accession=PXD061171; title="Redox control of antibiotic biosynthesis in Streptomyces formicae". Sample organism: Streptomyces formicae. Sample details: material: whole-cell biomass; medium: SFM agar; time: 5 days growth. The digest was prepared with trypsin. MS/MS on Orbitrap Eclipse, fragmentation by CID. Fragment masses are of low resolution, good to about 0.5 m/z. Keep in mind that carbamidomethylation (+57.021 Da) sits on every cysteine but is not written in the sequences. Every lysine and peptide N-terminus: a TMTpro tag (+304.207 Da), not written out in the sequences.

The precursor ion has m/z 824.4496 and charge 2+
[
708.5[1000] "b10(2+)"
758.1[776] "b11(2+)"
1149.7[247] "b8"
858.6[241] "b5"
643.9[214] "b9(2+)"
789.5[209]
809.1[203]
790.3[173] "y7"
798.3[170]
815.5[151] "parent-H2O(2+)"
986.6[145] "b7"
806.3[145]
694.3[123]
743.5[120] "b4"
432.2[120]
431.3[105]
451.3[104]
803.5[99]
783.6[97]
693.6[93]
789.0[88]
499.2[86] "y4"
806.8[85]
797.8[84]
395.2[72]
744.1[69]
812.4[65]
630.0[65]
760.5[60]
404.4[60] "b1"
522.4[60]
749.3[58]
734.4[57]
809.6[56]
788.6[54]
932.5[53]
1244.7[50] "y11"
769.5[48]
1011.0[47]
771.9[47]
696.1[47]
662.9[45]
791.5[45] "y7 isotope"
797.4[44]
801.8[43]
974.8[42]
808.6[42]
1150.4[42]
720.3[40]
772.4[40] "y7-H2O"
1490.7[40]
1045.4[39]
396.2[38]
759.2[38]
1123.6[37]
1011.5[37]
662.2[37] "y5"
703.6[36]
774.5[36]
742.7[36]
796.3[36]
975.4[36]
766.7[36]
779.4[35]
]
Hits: {"VILLDGAYHEVD": "confident"}
Modifications: only the fixed ones
Calculated mass: 1646.8840 Da
Intensity explained: 50%
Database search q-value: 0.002
Protein: Elongation factor G (fusA, A0A291QDD4)
Residues: 579-590
Protein's organism: Streptomyces formicae
Neutral mass: 1646.885 Da
Cleavage: one end was not made by the enzyme
Stretches of unproven order: G6-A7